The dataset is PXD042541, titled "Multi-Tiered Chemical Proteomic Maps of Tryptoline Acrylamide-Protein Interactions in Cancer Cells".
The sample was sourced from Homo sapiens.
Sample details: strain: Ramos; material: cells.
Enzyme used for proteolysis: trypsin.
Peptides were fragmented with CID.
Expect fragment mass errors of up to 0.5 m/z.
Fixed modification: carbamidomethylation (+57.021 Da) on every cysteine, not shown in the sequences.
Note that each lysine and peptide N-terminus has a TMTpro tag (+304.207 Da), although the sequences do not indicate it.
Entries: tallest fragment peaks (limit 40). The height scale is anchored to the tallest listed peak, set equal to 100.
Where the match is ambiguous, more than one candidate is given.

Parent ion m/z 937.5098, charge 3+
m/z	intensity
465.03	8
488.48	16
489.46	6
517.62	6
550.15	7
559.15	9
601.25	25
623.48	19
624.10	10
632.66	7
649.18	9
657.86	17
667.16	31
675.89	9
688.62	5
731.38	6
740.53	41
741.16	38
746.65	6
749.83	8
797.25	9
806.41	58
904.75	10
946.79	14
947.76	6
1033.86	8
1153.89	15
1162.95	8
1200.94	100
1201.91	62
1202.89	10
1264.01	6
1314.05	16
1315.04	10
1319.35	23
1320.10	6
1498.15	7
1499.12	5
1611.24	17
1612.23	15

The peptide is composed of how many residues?
Number of residues: 23.

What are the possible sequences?
IQEASLSTESFLPAQSESISLIR
Certainty: confident
Other contenders: none found

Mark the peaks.
- y(4)+, 488.48
- y(4)+ iso1, 489.46
- y(11)++, 601.25
- b(9)++, 632.66
- y(12)++, 657.86
- y(6)+, 688.62
- y(13)++, 731.38
- b(11)-H2O++, 740.53
- b(4)+, 746.65
- b(11)++, 749.83
- b(12)-H2O++, 797.25
- b(12)++, 806.41
- y(8)+, 904.75
- b(6)+, 946.79
- b(6)+ iso1, 947.76
- b(7)+, 1033.86
- y(11)+, 1200.94
- y(11)+ iso1, 1201.91
- b(9)+, 1264.01
- y(12)+, 1314.05
- y(12)+ iso1, 1315.04
- b(11)+, 1498.15
- b(11)+ iso1, 1499.12
- b(12)+, 1611.24
- b(12)+ iso1, 1612.23